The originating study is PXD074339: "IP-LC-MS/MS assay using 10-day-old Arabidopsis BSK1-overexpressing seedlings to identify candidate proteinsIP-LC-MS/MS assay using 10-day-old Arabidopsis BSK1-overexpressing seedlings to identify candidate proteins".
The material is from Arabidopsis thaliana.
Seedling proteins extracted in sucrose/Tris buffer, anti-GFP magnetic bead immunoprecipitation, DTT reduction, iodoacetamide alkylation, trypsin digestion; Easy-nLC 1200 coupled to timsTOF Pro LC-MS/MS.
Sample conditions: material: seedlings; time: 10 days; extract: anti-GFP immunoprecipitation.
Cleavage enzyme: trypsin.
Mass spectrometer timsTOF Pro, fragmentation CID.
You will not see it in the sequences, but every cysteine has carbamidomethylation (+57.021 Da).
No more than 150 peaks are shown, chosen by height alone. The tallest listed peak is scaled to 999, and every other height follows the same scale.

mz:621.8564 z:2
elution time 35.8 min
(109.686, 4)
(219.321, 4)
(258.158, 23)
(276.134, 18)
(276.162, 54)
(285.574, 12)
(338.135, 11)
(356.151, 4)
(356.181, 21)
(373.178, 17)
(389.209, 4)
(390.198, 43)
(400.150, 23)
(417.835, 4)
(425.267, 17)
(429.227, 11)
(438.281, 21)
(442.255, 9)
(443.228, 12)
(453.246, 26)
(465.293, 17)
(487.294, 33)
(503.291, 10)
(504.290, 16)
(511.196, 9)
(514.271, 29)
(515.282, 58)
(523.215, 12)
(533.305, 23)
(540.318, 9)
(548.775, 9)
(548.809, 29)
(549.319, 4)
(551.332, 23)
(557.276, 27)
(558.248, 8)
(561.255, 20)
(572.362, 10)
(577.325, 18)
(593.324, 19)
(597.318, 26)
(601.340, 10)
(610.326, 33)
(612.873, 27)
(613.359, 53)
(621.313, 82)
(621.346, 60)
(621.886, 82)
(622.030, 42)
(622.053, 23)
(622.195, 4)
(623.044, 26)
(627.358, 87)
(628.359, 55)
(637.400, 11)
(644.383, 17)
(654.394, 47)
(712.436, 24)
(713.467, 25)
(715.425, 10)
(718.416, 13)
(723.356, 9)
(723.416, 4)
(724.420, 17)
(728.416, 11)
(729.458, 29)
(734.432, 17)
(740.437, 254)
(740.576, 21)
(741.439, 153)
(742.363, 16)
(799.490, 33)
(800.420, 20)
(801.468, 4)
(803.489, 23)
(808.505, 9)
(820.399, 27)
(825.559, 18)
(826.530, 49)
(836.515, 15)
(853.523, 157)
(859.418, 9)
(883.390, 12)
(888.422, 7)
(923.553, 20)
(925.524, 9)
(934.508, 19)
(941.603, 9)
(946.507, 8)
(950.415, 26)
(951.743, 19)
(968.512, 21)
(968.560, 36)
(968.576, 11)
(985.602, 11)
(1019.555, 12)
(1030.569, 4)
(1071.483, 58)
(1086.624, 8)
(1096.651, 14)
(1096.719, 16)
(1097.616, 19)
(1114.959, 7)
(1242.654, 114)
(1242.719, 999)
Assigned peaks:
- y3+ +NEK, 390.198
- y4+ +I, 503.291
- y6+ +LL, 729.458
- y9+ +LED, 1086.624
- b4+, 514.271
- b5+ +L, 627.358
- b6+ +L, 740.437
- b7+ +I, 853.523
- b9++ +NE, 548.809
- y3-NH3+, 373.178
- y6-NH3+, 712.436
- b5-NH3+, 610.326
- b6-NH3+, 723.416
- prec+, 1242.719
- b5+ 13C, 628.359
- b6+ 13C, 741.439
Proposed peptides:
  RLEDLLINEK 0.99
Mods: none
Elemental formula: C54H95N15O18
Matched intensity: 50%
Bond coverage: 6 of 9
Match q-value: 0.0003
Stretches of unproven order: L2-D4, N8-E9